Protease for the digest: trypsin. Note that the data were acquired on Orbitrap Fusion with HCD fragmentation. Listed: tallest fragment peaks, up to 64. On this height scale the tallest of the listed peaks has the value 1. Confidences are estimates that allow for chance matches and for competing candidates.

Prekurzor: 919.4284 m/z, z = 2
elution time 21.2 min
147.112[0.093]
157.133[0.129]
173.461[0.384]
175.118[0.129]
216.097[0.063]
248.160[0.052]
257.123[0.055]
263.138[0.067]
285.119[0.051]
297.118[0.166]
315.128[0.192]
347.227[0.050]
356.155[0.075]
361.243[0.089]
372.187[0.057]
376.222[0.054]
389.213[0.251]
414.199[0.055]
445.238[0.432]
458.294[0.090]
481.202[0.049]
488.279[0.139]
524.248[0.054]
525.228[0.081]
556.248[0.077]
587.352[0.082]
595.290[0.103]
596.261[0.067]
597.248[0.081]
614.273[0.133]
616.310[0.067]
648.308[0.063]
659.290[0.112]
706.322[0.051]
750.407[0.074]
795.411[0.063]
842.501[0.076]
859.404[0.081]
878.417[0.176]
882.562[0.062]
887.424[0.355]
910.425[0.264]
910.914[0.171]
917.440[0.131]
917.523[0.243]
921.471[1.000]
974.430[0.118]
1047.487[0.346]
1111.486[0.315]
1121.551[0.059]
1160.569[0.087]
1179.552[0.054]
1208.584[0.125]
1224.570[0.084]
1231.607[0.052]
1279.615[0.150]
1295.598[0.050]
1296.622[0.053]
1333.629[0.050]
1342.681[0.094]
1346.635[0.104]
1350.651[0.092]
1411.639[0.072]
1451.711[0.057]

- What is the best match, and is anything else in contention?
  EQGLDAIHDTVHEM(ox)AR - 0.99

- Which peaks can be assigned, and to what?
  175.12 [y1], 297.12 [b3-H2O], 315.13 [b3], 414.20 [QGLD internal], 524.25 [y9-CH4SO++], 525.23 [b5-H2O], 556.25 [y9++], 595.29 [y5-CH4SO], 596.26 [b6-H2O], 597.25 [b6-NH3], 614.27 [b6], 616.31 [y11-CH4SO++], 648.31 [y11++], 659.29 [y5], 795.41 [y7-CH4SO], 859.40 [y7], 887.42 [p-CH4SO++], 910.43 [p-H2O++], 910.91 [p-NH3++], 974.43 [y8], 1047.49 [y9-CH4SO], 1111.49 [y9], 1160.57 [y10-CH4SO], 1179.55 [b11], 1224.57 [y10], 1231.61 [y11-CH4SO], 1295.60 [y11], 1346.64 [y12-CH4SO]